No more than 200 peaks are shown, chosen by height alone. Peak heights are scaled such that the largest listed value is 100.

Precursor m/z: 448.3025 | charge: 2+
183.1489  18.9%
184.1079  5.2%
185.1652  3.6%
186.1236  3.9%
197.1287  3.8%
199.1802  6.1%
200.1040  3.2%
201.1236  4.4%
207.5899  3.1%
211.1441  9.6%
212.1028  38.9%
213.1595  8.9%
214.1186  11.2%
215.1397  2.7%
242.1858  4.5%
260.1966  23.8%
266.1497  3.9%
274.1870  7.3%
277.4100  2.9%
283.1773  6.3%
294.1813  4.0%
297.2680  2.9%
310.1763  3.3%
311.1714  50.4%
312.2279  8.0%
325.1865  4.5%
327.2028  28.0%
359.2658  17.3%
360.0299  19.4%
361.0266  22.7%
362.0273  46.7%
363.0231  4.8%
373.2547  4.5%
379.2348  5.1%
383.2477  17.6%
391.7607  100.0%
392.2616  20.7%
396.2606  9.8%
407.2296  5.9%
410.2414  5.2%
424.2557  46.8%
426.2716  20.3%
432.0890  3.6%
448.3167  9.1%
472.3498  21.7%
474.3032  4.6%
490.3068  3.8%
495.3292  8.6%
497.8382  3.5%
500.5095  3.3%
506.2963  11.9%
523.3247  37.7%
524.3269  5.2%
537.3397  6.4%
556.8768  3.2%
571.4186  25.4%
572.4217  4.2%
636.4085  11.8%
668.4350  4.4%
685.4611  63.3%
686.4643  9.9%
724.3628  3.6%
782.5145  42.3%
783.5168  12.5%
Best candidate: LPNVLVIK
Match confidence: 0.99
Modifications: none
Error: +0.2 ppm
Matched intensity: 76%
Bonds covered: 6 of 7
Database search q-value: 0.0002
Protein: Receptor, putative (CT0423, Q8KFA4)
Location: 718-725
Protein's organism: Chlorobaculum tepidum
Order not fixed by the main ion series: I7-K8
Explained peaks: {"391.7607": "y7²⁺", "685.4611": "y6", "311.1714": "int PNV", "424.2557": "b4", "782.5145": "y7", "212.1028": "int PN", "523.3247": "int PNVLV", "327.2028": "int NVL", "571.4186": "y5", "260.1966": "y2", "472.3498": "y4", "392.2616": "y7²⁺ M+1", "426.2716": "int NVLV", "183.1489": "a2", "383.2477": "y7-NH3²⁺", "359.2658": "y3", "783.5168": "y7 M+1", "636.4085": "b6", "214.1186": "int NV", "686.4643": "y6 M+1", "396.2606": "a4", "211.1441": "b2", "213.1595": "int VL", "312.2279": "int VLV", "537.3397": "b5", "407.2296": "b4-NH3", "524.3269": "int PNVLV M+1", "184.1079": "int PN-CO", "325.1865": "b3", "242.1858": "y2-H2O", "668.4350": "y6-NH3", "572.4217": "y5 M+1", "186.1236": "int NV-CO", "185.1652": "int VL-CO"}

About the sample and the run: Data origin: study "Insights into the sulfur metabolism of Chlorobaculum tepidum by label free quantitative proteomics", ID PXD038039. Sampled organism(s): Chlorobaculum tepidum TLS. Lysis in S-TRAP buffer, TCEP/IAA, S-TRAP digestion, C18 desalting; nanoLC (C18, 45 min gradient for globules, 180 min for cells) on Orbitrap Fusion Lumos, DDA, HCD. Recorded for this sample: material: extracellular sulfur globules; time: 20 hours post incubation. The digestion used trypsin. Fragmentation | HCD.